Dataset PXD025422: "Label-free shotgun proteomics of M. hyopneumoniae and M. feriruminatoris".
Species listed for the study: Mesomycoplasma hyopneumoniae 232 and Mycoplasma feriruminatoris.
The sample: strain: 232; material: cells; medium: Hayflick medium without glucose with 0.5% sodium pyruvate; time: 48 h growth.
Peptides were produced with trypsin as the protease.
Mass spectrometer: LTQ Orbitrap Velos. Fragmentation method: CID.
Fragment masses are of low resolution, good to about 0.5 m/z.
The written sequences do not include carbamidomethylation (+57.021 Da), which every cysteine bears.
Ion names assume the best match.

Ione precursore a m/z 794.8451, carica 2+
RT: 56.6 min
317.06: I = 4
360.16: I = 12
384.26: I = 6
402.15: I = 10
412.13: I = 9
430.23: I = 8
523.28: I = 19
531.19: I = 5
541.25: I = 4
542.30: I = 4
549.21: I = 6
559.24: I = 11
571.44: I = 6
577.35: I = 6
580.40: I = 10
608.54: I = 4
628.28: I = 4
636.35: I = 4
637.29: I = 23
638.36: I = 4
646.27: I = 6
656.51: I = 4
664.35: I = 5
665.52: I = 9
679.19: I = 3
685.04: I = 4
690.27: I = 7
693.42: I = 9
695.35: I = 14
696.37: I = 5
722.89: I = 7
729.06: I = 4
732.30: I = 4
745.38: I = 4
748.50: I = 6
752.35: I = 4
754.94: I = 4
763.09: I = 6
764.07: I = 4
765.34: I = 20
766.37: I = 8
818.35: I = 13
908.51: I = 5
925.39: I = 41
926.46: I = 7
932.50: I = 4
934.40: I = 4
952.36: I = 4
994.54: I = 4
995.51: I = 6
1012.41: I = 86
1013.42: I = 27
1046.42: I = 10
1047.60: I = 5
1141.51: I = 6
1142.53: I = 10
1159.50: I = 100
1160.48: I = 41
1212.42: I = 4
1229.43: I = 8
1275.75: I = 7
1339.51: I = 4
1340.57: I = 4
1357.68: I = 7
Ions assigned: y3 +QGR = 360.16; y4 +Y = 523.28; y5 +N = 637.29; y6 +Q = 765.34; y7 +C = 925.39; y8 +S = 1012.41; y9 +F = 1159.50; y9(2+) = 580.40; y11(2+) +GI = 665.52; y12(2+) +D = 722.89; b4 = 317.06; b5 +I = 430.23; b6 +F = 577.35; b7 +S = 664.35; b9 +CQ = 952.36; b11 +NY = 1229.43; b12 +Q = 1357.68; y9-H2O = 1141.51; y9-NH3 = 1142.53; b5-H2O = 412.13; b6-H2O = 559.24; b7-H2O = 646.27; b9-H2O = 934.40; b11-NH3 = 1212.42; b12-H2O = 1339.51; b12-NH3 = 1340.57; a5 = 402.15; a6 = 549.21; y5+i = 638.36; y7+i = 926.46; y8+i = 1013.42; y9+i = 1160.48
Assignment: GSDGIFSCQNYQGR
Probability: 99%
Mods: only the fixed ones | Theoretical neutral mass: 1587.6736 Da | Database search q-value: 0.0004 | From protein: transketolase (tktA, Q600M4) | Observed mass: 1587.676 Da | Residues whose order the peaks leave open: G1-S2, G13-R14